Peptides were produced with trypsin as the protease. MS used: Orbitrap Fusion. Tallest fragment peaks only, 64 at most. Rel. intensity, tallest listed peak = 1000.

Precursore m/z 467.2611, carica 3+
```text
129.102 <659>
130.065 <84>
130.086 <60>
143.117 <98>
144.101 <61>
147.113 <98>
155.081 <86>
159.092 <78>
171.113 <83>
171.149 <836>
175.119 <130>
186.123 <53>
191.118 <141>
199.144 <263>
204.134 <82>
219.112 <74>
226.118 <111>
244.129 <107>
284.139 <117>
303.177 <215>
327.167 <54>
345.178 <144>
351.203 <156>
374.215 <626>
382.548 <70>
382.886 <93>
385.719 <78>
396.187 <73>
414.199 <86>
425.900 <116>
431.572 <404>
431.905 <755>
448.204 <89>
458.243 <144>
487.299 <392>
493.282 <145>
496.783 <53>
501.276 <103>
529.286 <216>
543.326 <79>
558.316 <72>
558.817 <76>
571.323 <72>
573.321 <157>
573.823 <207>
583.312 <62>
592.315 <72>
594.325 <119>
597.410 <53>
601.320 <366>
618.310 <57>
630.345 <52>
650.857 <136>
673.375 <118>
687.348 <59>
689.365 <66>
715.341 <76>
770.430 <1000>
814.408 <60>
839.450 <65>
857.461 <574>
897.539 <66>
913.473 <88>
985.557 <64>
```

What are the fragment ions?
| m/z | ion |
|---|---|
| 175.119 | y1 +R |
| 303.177 | y3 +GA |
| 374.215 | y4 +A |
| 487.299 | y5 +L |
| 673.375 | y6 +W |
| 770.430 | y7 +P |
| 385.719 | y7^2 |
| 857.461 | y8 +S |
| 985.557 | y9 +K |
| 493.282 | y9^2 |
| 601.320 | y11^2 +TD |
| 650.857 | y12^2 +V |
| 199.144 | b2 +VV |
| 630.345 | b6 |
| 913.473 | b8 +PW |
| 839.450 | y8-18 |
| 592.315 | y11-18^2 |
| 171.149 | a2 |
| 244.129 | internal-DK |
| 284.139 | internal-PW |
| 327.167 | internal-TDK-18 |
| 345.178 | internal-TDK |
| 159.092 | imm(W) |

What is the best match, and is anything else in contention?
VVTDKSPWLAGAR (99%)

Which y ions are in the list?
y1, y3, y4, y5, y6, y7, y8, y9, y11 and y12.

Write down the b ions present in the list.
b2, b6 and b8.

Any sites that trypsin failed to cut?
After K5; 1 in total.